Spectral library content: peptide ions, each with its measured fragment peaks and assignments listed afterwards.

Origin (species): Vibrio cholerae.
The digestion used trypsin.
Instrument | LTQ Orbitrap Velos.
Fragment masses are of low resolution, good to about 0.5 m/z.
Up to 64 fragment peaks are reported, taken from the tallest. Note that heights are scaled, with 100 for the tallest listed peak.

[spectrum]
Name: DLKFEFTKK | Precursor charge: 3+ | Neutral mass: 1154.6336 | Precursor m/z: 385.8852
                Mass    RelativeIntensity                label
--------------------------------------------------------------
               120.0                    2           F immonium
               129.1                    3               y1-H2O
               130.2                    1
               147.2                    1
               175.1                   11                 y4³⁺
               176.0                    1
               201.1                   15                   a2
               202.0                    2
               229.1                    5                   b2
               230.1                    2
               243.1                    1
               253.1                    3
               262.2                   21                 y4²⁺
               275.2                    1
               285.2                    1
               286.1                    2
               294.2                    1
               303.2                    3
               317.4                    5                 b5²⁺
               318.3                    3
               323.1                    1
               335.4                    2
               339.2                    1
               341.7                   12             y8-H2O³⁺
               347.6                  100                 y8³⁺
               348.4                    1
               349.1                    8
               350.1                    3
               351.0                    1
               357.2                    1
               358.2                    1
               359.2                    1
               362.9                    1
               364.7                    3
               367.2                    9
               368.2                    8
               370.6                   17
               374.1                   22
               376.2                   13                   y3
               377.2                    4                 y3+i
               400.3                   11                 y6²⁺
               405.1                    1
               446.4                    2
               455.4                   14             y7-H2O²⁺
               456.3                    1
               457.0                    1
               464.3                   53                 y7²⁺
               465.4                    2
               486.2                    1
               504.2                    2                   b4
               505.2                    3
               506.0                    2
               511.9                    1
               514.4                    8
               520.9                    8                 y8²⁺
               523.2                    7                   y4
               524.2                    2                 y4+i
               525.9                    3
               616.2                    1
               633.2                   10                   b5
               634.2                    4                 b5+i
               781.4                    1
               799.3                    2
ID confidence: confident, 99%

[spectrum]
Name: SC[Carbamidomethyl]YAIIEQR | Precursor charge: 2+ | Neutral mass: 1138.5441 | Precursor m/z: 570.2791
                Mass    RelativeIntensity                label
--------------------------------------------------------------
               175.0                    3                   y1
               212.9                    6
               248.0                   25                   b2
               303.1                   17                   y2
               320.1                   14
               411.0                   25                   b3
               412.0                    4                 b3+i
               415.1                    4               y3-NH3
               432.2                   56                   y3
               433.2                    8                 y3+i
               446.9                    6
               454.0                    4
               457.3                    4
               464.0                   12               b4-H2O
               465.1                    3             b4-H2O+i
               469.5                    3
               482.1                   37                   b4
               483.0                    8                 b4+i
               504.3                    8
               505.4                    7
               513.2                    3
               515.8                    3
               525.0                    4
               525.9                    3
               526.9                    6
               528.2                    4               y4-NH3
               530.8                    3
               534.1                    9
               538.2                    6
               543.0                    3
               544.0                    6
               545.2                  100                   y4
               546.2                   22                 y4+i
               547.8                   46
               550.1                    8
               551.3                    5
               552.4                   22
               553.4                    6
               554.7                    7
               555.8                    5
               557.9                   11
               559.1                    5
               560.1                    5
               561.1                   44              p-H2O²⁺
               577.1                   11               b5-H2O
               578.2                    3             b5-H2O+i
               595.1                   47                   b5
               596.2                   11                 b5+i
               658.3                   52                   y5
               659.3                   13                 y5+i
               680.2                    3                   a6
               690.3                    5               b6-H2O
               708.2                   34                   b6
               709.2                   11                 b6+i
               719.3                    5
               729.3                   53                   y6
               730.3                   15                 y6+i
               819.2                    3               b7-H2O
               837.3                   14                   b7
               838.3                    4                 b7+i
               892.4                   83                   y7
               893.4                   32                 y7+i
               965.3                    7                   b8
               966.4                    4                 b8+i
ID confidence: confident, 99%

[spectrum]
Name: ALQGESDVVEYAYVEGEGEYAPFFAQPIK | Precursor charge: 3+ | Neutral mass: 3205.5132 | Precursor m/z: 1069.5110
                Mass    RelativeIntensity                label
--------------------------------------------------------------
               357.1                    9                   y3
               556.5                    5
               764.5                    4
               777.4                    4                y14²⁺
               800.4                    9                   b8
               801.2                    5
               882.4                    4
               891.6                    4                y16²⁺
               899.5                   23                   b9
               947.5                  100                   y8
               948.6                   45                 y8+i
               973.3                    6
               974.3                    4
               998.4                   13
               999.3                   11
              1008.7                    8                y18²⁺
              1011.0                    5
              1018.6                   52                   y9
              1019.9                   23
              1022.1                    4
              1023.1                    5
              1028.6                   20                  b10
              1029.8                    7
              1035.5                    4
              1039.5                    5
              1041.4                    4
              1042.6                    5
              1047.2                    6
              1051.7                    8
              1052.6                    6
              1095.0                   10                b20²⁺
              1095.7                   11
              1127.3                    7
              1130.3                   14
              1130.9                   54                b21²⁺
              1155.5                    6
              1181.7                   20                  y10
              1182.8                   16                y10+i
              1191.5                   21                  b11
              1192.6                    9                b11+i
              1204.8                    5
              1226.6                    5
              1244.4                    4
              1252.8                    6                b23²⁺
              1262.6                   27                  b12
              1263.6                   13                b12+i
              1310.8                    5                  y11
              1311.9                    5
              1326.5                   20                b24²⁺
              1362.0                   19                b25²⁺
              1367.7                   19                  y12
              1368.9                    6                y12+i
              1389.7                    5
              1425.7                   29                  b13
              1426.7                   12                b13+i
              1448.2                    7
              1524.7                   22                  b14
              1525.9                   11                b14+i
              1531.2                    5
              1588.8                    4
              1653.8                   10                  b15
              1654.9                    6                b15+i
              1674.9                    5
              1840.7                    9
ID confidence: confident, 99%